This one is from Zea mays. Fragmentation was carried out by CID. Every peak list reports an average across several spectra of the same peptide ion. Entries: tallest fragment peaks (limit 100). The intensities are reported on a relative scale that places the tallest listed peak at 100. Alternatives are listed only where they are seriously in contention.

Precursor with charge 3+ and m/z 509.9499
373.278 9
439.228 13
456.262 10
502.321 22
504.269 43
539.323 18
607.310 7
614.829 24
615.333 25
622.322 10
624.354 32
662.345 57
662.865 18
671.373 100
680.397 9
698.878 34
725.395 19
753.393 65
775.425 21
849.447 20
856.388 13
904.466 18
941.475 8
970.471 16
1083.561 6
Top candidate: WLRPAEIC[Carbamidomethyl]EILK
Probability correct: 0.99
Mods: carbamidomethylation on C8
Matched intensity: 78%
Residues whose order the peaks leave open: P4-A5, I10-K12
Peaks accounted for:
* 671.373 = y11^2+
* 753.393 = b6
* 662.345 = y5
* 504.269 = precursor-NH3^3+
* 624.354 = b5
* 615.333 = y10^2+ 13C
* 614.829 = y10^2+
* 502.321 = y4
* 775.425 = y6
* 849.447 = b7-NH3
* 725.395 = a6
* 904.466 = y7
* 662.865 = y11-NH3^2+
* 456.262 = b3
* 373.278 = y3